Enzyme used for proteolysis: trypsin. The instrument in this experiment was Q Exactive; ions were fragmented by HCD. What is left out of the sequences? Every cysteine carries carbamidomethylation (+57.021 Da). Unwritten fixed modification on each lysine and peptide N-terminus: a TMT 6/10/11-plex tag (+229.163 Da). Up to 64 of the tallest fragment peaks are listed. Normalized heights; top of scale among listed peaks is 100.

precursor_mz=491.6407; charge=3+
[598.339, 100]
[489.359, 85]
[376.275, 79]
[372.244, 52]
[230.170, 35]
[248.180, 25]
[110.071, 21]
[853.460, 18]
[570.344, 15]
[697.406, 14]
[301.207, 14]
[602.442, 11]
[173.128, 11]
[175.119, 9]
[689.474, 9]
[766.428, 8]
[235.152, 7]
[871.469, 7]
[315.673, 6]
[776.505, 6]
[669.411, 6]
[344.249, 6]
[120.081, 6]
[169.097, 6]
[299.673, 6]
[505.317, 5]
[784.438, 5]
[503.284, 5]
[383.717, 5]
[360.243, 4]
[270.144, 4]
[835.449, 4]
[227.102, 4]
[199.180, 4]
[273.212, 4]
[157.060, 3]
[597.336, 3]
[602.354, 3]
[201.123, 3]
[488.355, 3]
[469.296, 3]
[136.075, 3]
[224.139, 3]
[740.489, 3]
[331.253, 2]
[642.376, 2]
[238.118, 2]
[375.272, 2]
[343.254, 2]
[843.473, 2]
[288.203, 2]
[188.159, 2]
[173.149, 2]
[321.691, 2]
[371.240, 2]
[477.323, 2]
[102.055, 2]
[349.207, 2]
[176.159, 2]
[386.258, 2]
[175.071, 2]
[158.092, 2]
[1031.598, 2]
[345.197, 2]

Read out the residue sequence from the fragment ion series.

Precursor neutral mass is 1471.900 Da (m/z 491.6407, charge state 3+).

Stepping through the y ions from the C-terminus, beginning from water plus a proton (19.018):
y1 376.275: +357.257 = K(+229.16)
y2 489.359: +113.084 = L/I
y3 602.442: +113.083 = L/I
y4 689.474: +87.032 = S
y5 776.505: +87.031 = S
Between the last y ion and the whole peptide (MH+): 696.40 = residues not identified by this step

b-ion ladder, read starting at the N-terminus, from a single proton (1.007):
b1 301.207: +300.200 = A with the terminal +229.16
b2 372.244: +71.037 = A
b3 469.296: +97.052 = P
b4 598.339: +129.043 = E
b5 697.406: +99.067 = V
b6 784.438: +87.032 = S
b7 871.469: +87.031 = S
MH+ - H2O - last b ion: 583.43 = residues not identified by this step

It matches AAPEVSSIIK, which is 1471.902 Da by calculation. The mass differences alone cannot distinguish L from I.

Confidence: 99%
Assigned peaks: y1 = 376.275, y2 = 489.359, y3 = 602.442, y4 = 689.474, y5 = 776.505, b1 = 301.207, b2 = 372.244, b3 = 469.296, b4 = 598.339, b5 = 697.406, b6 = 784.438, b7 = 871.469, b6-H2O = 766.428, b7-H2O = 853.460, a1 = 273.212, a2 = 344.249, a4 = 570.344, a5 = 669.411, a7 = 843.473, int. SS-H2O = 157.060, int. AP = 169.097, int. SI-CO = 173.128, int. SS = 175.071, int. SI = 201.123, int. PE = 227.102, imm(E) = 102.055, cleaved tag = 230.170